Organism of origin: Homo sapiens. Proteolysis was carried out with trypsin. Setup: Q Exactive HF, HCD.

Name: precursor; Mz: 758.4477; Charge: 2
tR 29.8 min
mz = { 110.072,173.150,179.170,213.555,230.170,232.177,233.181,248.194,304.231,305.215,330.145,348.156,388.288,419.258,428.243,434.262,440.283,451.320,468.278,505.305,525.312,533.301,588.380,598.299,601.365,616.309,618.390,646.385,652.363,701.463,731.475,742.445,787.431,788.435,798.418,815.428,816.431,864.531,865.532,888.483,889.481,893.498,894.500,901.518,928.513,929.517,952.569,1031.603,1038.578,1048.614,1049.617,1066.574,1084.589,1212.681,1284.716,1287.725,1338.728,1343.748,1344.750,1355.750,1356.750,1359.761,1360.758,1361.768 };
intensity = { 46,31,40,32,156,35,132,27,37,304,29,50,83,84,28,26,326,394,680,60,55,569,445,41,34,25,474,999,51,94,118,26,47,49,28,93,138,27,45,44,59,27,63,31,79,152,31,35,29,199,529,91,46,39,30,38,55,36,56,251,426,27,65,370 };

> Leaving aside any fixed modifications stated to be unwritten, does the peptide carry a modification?
Affirmative: a TMTpro tag on the N-terminus and a TMTpro tag on K7.

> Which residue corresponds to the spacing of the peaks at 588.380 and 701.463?
The gap amounts to 113.083; the matching residue is leucine or isoleucine (L/I) at residue mass 113.084.

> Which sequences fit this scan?
1) [TMTpro]-YPSYIHK[TMTpro]	near certain

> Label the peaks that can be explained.
imm. H 110.072
whole tag 305.215
int. PSY-H2O 330.145
int. PSY 348.156
a1 440.283
y1 451.320
b1 468.278
y2 588.380
int. PSYIH 598.299
b3 652.363
y3 701.463
a4 787.431
b4 815.428
y4 864.531
b5 928.513
y6 1048.614

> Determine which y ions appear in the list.
y1, y2, y3, y4 and y6.